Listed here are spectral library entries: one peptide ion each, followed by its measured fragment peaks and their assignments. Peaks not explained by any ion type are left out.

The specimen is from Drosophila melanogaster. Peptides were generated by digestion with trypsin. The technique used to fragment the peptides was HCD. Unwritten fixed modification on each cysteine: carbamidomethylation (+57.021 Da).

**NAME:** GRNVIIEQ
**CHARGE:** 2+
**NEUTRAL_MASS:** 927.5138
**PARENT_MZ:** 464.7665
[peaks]
peak 101.072 30 immonium Q
peak 102.056 32 immonium E
peak 130.051 76 y1-NH3
peak 147.077 100 y1
peak 258.110 78 y2-H2O
peak 427.242 36 b4
peak 540.328 94 b5
peak 625.416 67 a6
peak 653.412 64 b6
peak 754.458 39 a7
peak 782.456 89 b7
//
Est. probability: 0.95

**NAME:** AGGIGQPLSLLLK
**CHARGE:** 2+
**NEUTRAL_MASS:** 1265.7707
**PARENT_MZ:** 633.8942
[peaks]
peak 101.072 15 a2
peak 129.067 10 b2
peak 129.103 21 y1-H2O
peak 147.113 18 y1
peak 186.088 28 b3
peak 228.135 11 int(GGI)
peak 260.198 10 y2
peak 271.177 59 a4
peak 299.173 13 b4
peak 356.195 9 b5
peak 373.283 10 y3
peak 524.348 13 int(PLSLL)
peak 573.399 14 y5
peak 783.537 100 y7
peak 968.618 54 y9
//
Est. probability: 0.99